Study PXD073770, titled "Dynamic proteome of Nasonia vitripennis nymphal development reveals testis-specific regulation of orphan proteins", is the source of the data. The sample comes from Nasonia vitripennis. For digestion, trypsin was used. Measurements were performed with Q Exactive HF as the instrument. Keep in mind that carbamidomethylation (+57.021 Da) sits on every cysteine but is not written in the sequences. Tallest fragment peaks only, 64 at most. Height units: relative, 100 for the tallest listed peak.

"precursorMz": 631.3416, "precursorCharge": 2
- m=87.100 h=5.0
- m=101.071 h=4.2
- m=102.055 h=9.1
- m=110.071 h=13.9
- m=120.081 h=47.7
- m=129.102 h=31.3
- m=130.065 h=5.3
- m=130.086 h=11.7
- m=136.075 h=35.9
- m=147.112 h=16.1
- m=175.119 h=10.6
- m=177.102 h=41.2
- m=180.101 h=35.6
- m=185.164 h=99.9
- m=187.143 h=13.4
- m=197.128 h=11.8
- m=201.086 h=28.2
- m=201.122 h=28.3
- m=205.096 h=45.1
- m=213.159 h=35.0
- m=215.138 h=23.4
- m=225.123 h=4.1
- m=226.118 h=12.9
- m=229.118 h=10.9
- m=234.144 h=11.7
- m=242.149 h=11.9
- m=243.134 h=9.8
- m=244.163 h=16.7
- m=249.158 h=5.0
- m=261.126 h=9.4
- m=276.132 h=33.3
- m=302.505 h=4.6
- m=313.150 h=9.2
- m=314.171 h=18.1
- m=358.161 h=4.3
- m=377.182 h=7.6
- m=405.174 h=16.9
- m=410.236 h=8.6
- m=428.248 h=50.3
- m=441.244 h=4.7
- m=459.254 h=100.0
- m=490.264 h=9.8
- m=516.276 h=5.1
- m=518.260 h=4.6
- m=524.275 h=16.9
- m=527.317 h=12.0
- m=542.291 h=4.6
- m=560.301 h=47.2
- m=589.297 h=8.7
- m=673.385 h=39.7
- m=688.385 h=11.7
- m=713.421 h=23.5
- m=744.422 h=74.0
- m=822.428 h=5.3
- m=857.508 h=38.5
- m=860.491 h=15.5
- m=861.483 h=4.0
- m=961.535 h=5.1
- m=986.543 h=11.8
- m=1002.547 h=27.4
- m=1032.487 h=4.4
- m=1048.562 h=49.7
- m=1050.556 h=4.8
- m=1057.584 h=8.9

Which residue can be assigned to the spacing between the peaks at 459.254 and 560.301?
Observed 101.047, residue mass 101.048, matched to threonine (T).

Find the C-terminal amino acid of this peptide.
K = lysine.

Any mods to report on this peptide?
The answer is no.

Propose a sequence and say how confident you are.
GFAELAITPQSK (very high, 99%)

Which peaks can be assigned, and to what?
- 101.07: imm Q
- 102.06: imm E
- 120.08: imm F
- 129.10: y1-H2O
- 130.09: y1-NH3
- 147.11: y1
- 177.10: a2
- 187.14: int. IT-CO
- 197.13: int. IT-H2O
- 201.09: int. AE
- 205.10: b2
- 215.14: int. IT
- 225.12: int. EL-H2O
- 226.12: int. PQ
- 234.14: y2
- 243.13: int. EL
- 276.13: b3
- 313.15: int. PQS
- 314.17: int. AEL
- 377.18: a4
- 405.17: b4
- 441.24: y4-H2O
- 459.25: y4
- 490.26: a5
- 518.26: b5
- 542.29: y5-H2O
- 560.30: y5
- 589.30: b6
- 673.39: y6
- 744.42: y7
- 857.51: y8
- 986.54: y9
- 1057.58: y10
Apparently also in the isolation window: IVSTFSVVPSPK [z=2] - b2 213.16, y2 244.16, y4 428.25, y5 527.32, y7 713.42, y9 961.54, y10 1048.56